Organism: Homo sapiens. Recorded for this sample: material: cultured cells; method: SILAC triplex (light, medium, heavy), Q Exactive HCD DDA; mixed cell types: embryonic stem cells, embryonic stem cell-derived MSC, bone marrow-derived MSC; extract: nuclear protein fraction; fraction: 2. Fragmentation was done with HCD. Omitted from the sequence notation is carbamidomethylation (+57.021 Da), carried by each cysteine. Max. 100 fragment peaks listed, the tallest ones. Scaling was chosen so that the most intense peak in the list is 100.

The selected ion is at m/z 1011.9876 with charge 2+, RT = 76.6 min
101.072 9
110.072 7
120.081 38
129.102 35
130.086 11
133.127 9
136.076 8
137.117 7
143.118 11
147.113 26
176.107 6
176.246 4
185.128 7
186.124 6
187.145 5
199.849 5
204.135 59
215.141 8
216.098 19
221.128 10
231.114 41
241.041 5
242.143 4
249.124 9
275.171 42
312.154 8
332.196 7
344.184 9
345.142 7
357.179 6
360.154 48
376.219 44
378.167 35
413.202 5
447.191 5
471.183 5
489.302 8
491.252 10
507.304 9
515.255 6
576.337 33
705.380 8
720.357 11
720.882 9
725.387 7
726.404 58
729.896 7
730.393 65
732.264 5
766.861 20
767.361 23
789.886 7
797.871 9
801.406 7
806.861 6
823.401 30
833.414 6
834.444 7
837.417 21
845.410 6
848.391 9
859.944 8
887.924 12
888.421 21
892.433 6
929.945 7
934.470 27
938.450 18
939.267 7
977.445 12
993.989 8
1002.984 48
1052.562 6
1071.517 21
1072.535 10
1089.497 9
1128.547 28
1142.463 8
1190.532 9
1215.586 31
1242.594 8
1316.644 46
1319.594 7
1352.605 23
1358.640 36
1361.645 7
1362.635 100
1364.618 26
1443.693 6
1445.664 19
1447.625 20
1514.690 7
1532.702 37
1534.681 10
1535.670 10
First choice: FTELSETSGHTQESLTAGK
Certainty: 99%
Modified residues: none; Elemental formula: C85H135N23O34; Error: +3.2 ppm; Matched intensity: 57%; Protein match: Proliferation marker protein Ki-67 (MKI67, P46013); Taxon: Homo sapiens; Precursor neutral mass: 2021.961 Da; Residues whose order the peaks leave open: G9-H10
Ion assignments: 101.072: Imm-Q; 110.072: Imm-H; 120.081: Imm-F; 129.102: y1-H2O; 130.086: y1-NH3; 147.113: y1; 186.124: y2-H2O; 187.145: int. LT-CO; 204.135: y2; 215.141: int. LT; 221.128: a2; 231.114: b2-H2O; 249.124: b2; 275.171: y3; 344.184: int. TEL; 345.142: int. QES; 360.154: b3-H2O; 376.219: y4; 378.167: b3; 489.302: y5; 491.252: b4; 576.337: y6; 705.380: y7; 766.861: y15^2; 767.361: y15^2 isotope; 823.401: y16^2; 887.924: y17^2; 888.421: y17^2 isotope; 929.945: b18-H2O^2; 934.470: y9; 938.450: y18^2; 1002.984: parent-H2O^2; 1089.497: b10; 1128.547: y11; 1190.532: b11; 1215.586: y12; 1316.644: y13; 1445.664: y14; 1447.625: b13; 1514.690: y15-H2O; 1532.702: y15; 1534.681: b14